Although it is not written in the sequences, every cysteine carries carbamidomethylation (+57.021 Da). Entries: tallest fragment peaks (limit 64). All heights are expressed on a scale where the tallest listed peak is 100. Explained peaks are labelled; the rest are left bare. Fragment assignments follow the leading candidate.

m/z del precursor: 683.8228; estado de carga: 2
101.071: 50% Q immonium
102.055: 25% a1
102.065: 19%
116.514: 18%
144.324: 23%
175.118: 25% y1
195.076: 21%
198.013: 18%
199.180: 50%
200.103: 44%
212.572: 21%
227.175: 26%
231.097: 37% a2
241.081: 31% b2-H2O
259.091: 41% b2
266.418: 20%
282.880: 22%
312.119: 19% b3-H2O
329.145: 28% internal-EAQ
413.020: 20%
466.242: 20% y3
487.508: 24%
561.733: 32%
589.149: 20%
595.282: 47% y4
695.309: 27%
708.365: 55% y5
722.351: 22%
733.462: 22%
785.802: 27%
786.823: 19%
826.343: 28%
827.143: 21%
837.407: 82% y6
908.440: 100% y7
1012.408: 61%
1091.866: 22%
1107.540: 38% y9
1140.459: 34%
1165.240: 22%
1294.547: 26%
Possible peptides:
* EEAQAEIEQYR with an M+1 precursor, high
* LIQGEMDQYNR, very low
Modified residues: none
Formula: C57H88N16O23
Explained intensity: 46%

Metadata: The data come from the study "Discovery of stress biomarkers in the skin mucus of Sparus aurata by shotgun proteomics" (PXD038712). Origin (species): Sparus aurata. Sample details: material: skin mucus; treatment: hypoxia. Proteins were proteolysed with trypsin. What were the spectra measured on? Q Exactive.